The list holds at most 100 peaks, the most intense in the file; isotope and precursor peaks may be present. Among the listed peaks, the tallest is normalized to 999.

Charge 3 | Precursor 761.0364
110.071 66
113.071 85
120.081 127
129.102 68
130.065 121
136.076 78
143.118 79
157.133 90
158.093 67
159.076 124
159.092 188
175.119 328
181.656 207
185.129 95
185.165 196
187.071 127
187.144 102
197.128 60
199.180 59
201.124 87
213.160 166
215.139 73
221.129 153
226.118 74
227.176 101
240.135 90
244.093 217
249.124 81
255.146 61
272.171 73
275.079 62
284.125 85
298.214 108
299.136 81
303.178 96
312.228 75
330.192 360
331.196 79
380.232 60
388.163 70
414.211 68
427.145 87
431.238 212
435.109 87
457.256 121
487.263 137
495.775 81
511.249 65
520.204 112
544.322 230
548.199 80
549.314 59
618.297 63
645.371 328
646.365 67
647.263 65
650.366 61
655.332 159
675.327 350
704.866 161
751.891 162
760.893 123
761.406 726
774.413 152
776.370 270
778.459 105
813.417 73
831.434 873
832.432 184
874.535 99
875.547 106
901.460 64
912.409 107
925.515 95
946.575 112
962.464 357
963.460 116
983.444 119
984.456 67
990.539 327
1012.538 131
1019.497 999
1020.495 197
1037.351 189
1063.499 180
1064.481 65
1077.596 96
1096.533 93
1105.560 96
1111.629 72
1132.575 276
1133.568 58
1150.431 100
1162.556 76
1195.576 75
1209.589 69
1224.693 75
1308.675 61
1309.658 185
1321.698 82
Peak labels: 120.081 F immonium, 158.093 y1-NH3, 159.092 W immonium, 175.119 y1, 221.129 a2, 249.124 b2, 255.146 y2-NH3, 272.171 y2, 487.263 y5, 618.297 y6, 675.327 y7, 776.370 y8, 962.464 y9, 963.460 y9 isotope, 1063.499 y10, 1162.556 y11
ID: TFSPGEQVTTAVTWTGMGSAPR - fairly high
Mods: none; Calculated monoisotopic mass: 2280.0845 Da; Precursor mass error: +1.3 ppm; Matched intensity: 18%; Cleavages seen: 10 of 21; Taxon: Mycobacterium tuberculosis; Observed mass: 2280.087 Da; Residues the ladder does not order: T1-F2, S3-A11, G18-A20
Probably mixed in: DAGMEVC(cam)C(cam)GGILGMGETLQQR/3 at m/z 761.34, with 187.071 b2, 244.093 b3, 303.178 y2, 431.238 y3, 544.322 y4, 645.371 y5, 774.413 y6, 831.434 y7, 1019.497 y9, 1037.351 b10, 1132.575 y10, 1150.431 b11

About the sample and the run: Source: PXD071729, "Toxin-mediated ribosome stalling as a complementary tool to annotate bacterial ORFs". The sample was sourced from Mycobacterium tuberculosis H37Rv. The proteins underwent trypsin digestion. Mass spectrometer used: Orbitrap Eclipse.